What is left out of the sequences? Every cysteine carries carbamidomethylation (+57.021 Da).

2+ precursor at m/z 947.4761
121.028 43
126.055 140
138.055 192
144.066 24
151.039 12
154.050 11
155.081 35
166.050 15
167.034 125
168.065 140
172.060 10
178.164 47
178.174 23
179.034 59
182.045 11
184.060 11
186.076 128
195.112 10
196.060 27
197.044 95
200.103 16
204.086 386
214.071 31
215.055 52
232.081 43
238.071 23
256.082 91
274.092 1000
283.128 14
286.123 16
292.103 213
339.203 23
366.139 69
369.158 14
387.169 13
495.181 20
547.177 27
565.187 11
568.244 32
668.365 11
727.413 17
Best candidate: AQAQPIQLTDLFPGMTY
Estimated confidence: 30%
Could also be: something else (70%)
Precursor neutral mass: 1892.938 Da
Ion assignments: 200.103 = b2 | 283.128 = y2 | 568.244 = y5

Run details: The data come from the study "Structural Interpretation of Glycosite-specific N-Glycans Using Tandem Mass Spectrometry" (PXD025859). The sample: organism: Mus musculus; material: brain; treatment: untreated; extract: C18 desalting, MAX then HILIC glycopeptide enrichment. Digestion enzyme: trypsin. Spectra were acquired by HCD fragmentation; the instrument was Orbitrap Fusion Lumos.